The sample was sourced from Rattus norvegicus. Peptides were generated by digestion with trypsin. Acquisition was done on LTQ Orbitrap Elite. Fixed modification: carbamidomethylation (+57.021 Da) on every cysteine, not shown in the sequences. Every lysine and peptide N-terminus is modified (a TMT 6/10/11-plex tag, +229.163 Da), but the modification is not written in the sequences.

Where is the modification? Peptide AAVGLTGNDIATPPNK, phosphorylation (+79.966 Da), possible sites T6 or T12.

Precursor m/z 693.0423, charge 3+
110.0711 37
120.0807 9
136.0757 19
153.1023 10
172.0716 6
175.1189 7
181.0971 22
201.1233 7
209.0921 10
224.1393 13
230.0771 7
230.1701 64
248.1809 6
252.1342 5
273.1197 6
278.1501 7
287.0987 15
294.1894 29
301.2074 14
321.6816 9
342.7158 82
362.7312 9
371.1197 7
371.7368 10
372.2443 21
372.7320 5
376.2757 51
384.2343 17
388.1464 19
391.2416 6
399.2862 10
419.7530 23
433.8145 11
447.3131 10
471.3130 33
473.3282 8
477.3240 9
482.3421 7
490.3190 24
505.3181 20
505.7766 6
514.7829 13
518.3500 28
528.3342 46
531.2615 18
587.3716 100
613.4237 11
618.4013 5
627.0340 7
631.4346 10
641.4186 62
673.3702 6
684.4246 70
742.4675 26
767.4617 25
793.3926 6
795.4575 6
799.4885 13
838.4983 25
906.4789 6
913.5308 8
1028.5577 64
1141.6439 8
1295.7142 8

The ions b6 at 742.4675, b7 at 799.4885 and b9 at 1028.5577 fit T12 and not T6. The modification is assigned to T12: AAVGLTGNDIAT(+79.97)PPNK.

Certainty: 0.99
Peak assignments: y3 = 587.3716; y4^2+ = 342.7158; y4 = 684.4246; tag ion = 230.1701; b9 = 1028.5577; b5 = 641.4186; y1 = 376.2757; b4 = 528.3342; b3 = 471.3130; y3^2+ = 294.1894; b6 = 742.4675; y6-98 = 838.4983; y5-98 = 767.4617; y2 = 490.3190; y6-98^2+ = 419.7530; b2 = 372.2443; internal-TGND = 388.1464; y5-98^2+ = 384.2343; internal-GND = 287.0987; b1 = 301.2074; b7 = 799.4885; a5 = 613.4237; b10 = 1141.6439; b12-98 = 1295.7142; b8 = 913.5308; internal-ND = 230.0771; internal-GN = 172.0716; internal-TGN = 273.1197